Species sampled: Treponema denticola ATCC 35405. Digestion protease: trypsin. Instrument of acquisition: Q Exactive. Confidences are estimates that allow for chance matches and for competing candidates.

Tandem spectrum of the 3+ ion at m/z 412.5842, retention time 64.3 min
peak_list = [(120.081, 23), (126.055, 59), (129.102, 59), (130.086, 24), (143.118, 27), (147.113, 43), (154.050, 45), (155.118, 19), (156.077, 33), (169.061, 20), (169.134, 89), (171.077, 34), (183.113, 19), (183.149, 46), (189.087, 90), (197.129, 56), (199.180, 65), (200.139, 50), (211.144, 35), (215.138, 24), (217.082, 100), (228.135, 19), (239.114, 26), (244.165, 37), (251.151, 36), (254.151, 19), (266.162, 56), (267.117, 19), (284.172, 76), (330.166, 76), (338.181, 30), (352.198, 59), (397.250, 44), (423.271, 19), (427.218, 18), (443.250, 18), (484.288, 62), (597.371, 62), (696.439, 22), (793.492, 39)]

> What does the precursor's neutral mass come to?
1234.731 Da, which is the difference m/z − 1.00728 multiplied by 3.

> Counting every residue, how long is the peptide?
11 residues in total.

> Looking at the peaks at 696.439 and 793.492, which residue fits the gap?
Here the gap is 97.053, a match for proline (P) with its residue mass of 97.053.

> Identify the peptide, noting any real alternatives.
SEIIPVISLHK - secure

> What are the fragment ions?
147.113 = y1, 284.172 = y2, 484.288 = y4, 597.371 = y5, 696.439 = y6, 793.492 = y7, 217.082 = b2, 330.166 = b3, 443.250 = b4, 129.102 = y1-H2O, 130.086 = y1-NH3, 266.162 = y2-H2O, 189.087 = a2, 338.181 = internal-SLH

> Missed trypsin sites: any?
None.

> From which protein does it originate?
Purine-binding chemotaxis protein (cheW-2, Q73MC0), residues 65 to 75.